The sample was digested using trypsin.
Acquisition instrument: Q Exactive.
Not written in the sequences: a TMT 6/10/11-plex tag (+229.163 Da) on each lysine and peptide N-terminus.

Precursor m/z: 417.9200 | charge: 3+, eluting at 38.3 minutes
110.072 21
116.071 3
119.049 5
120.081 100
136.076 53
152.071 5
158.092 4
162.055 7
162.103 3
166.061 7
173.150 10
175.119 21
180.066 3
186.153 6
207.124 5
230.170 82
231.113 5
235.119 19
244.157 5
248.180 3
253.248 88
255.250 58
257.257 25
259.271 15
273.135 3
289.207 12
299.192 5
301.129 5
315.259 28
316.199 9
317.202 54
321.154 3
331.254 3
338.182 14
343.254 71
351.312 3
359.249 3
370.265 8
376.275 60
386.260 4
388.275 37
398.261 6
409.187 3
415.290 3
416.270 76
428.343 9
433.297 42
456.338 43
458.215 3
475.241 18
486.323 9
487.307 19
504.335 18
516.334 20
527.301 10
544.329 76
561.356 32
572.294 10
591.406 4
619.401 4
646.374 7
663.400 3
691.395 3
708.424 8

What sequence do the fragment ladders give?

Precursor neutral mass is 1250.738 Da (m/z 417.9200, charge state 3+).

y ions: C-terminus first, starting mass water plus a proton (19.018):
y1 376.275: +357.257 = K(+229.16)
y2 504.335: +128.060 = Q
y3 561.356: +57.021 = G
y4 708.424: +147.068 = F
Between the last y ion and the whole peptide (MH+): 543.32 = a gap of unknown composition

With a proton (1.007) as the starting point, the b ladder from the N-terminus reads:
b1 317.202: +316.195 = S with the terminal +229.16
b2 416.270: +99.068 = V
b3 544.329: +128.059 = Q
b4 691.395: +147.066 = F
Last b ion to MH+ minus water: 542.34 = a gap of unknown composition

Result: SVQFGQK, 1250.739 Da (calculated).

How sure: very high
Peak identities:
- 120.081: immonium F
- 230.170: tag ion
- 244.157: y2-17^2+
- 289.207: a1
- 317.202: b1
- 359.249: y1-17
- 376.275: y1
- 388.275: a2
- 398.261: b2-18
- 416.270: b2
- 486.323: y2-18
- 487.307: y2-17
- 504.335: y2
- 516.334: a3
- 527.301: b3-17
- 544.329: b3
- 561.356: y3
- 663.400: a4
- 691.395: b4
- 708.424: y4